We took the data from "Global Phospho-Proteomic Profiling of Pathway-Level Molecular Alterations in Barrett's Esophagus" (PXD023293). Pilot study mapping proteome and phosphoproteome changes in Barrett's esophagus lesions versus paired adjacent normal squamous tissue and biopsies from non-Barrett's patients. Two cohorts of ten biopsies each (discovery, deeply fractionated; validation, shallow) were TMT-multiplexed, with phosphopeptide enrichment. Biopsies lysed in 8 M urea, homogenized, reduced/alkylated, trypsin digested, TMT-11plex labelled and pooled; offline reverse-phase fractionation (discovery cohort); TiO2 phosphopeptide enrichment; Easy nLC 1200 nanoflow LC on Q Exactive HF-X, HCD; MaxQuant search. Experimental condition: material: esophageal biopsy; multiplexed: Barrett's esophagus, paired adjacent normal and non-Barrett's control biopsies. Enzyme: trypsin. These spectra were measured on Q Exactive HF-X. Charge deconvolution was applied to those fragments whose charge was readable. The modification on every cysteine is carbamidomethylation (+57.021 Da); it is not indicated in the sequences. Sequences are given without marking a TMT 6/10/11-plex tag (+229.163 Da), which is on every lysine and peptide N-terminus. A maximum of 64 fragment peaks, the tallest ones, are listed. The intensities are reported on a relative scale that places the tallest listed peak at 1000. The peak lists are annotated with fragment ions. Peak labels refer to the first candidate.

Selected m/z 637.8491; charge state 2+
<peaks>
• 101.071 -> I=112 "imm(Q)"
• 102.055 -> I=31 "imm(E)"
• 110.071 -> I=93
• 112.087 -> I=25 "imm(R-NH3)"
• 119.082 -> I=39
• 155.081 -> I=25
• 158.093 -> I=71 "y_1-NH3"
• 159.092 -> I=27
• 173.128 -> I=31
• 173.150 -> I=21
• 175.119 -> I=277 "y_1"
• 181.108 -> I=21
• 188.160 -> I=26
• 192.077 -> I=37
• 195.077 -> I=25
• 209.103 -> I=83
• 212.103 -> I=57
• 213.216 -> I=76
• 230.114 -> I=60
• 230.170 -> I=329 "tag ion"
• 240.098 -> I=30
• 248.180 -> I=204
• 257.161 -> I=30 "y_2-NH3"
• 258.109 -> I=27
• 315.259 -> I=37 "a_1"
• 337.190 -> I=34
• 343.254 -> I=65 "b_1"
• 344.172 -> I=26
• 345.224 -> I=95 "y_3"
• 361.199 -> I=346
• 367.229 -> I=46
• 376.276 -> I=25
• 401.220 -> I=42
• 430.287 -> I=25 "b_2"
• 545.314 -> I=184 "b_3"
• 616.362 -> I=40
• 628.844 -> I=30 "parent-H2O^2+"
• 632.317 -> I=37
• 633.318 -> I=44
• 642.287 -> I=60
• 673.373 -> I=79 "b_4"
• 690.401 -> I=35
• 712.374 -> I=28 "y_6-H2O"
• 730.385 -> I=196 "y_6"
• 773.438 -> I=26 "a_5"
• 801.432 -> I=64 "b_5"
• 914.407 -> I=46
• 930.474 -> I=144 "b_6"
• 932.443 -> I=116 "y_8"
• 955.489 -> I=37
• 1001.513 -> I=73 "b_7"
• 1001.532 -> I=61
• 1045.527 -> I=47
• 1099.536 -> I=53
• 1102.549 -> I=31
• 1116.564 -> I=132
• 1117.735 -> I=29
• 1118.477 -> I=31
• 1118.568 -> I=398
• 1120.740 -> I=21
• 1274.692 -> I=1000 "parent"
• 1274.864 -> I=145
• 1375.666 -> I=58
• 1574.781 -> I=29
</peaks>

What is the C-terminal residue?
R, arginine.

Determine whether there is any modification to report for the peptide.
No, none.

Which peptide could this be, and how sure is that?
LSDQQEAVR (99%)

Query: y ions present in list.
y1, y3, y6 and y8.

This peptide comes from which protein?
Cytosolic phospholipase A2 zeta (PLA2G4F, Q68DD2), residues 479 to 487.